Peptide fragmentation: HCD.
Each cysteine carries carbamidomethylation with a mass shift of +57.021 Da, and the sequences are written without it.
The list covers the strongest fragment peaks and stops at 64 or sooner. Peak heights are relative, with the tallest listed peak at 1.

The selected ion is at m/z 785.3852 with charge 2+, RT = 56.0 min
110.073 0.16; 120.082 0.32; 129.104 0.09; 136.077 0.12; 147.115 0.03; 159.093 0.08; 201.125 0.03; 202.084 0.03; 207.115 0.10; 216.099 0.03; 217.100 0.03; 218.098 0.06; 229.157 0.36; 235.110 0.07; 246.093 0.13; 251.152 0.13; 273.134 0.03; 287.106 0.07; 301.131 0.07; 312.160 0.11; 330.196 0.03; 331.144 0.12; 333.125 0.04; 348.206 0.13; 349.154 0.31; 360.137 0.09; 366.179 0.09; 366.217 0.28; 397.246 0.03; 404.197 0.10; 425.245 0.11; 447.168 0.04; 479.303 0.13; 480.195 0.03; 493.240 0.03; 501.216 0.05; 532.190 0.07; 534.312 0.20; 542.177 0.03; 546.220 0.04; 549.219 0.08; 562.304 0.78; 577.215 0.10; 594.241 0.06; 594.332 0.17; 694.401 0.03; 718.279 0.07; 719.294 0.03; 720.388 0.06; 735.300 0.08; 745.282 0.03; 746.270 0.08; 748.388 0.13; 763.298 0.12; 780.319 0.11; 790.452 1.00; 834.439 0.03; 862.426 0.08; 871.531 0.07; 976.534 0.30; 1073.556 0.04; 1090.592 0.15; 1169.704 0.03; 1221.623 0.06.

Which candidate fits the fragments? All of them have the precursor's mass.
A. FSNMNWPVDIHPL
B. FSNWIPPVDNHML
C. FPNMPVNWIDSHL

FSNMNWPVDIHPL, labeled A. A count of matched b and y ions gives 12 for A, 3 for B and 0 for C.

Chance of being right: 99%
What each peak is:
790.45,y7
562.30,int(PVDIH)
229.16,y2
120.08,F immonium
349.15,b3
976.53,y8
366.22,y3
594.33,y5
110.07,H immonium
479.30,y4
348.21,y3-H2O
246.09,int(NM)
251.15,int(IH)
763.30,b6-NH3
331.14,b3-H2O
780.32,b6
312.16,int(PVD)
425.25,int(PVDI)
577.22,b5-NH3
207.12,a2
360.14,int(NMN)
366.18,int(DIH)
159.09,W immonium
235.11,b2
301.13,int(NW)
218.10,int(NM-CO)
1221.62,y10
594.24,b5
1073.56,y9-NH3
447.17,int(SNMN)
546.22,int(NMNW)
333.13,int(SNM)
480.20,b4
217.10,b2-H2O
202.08,int(SN)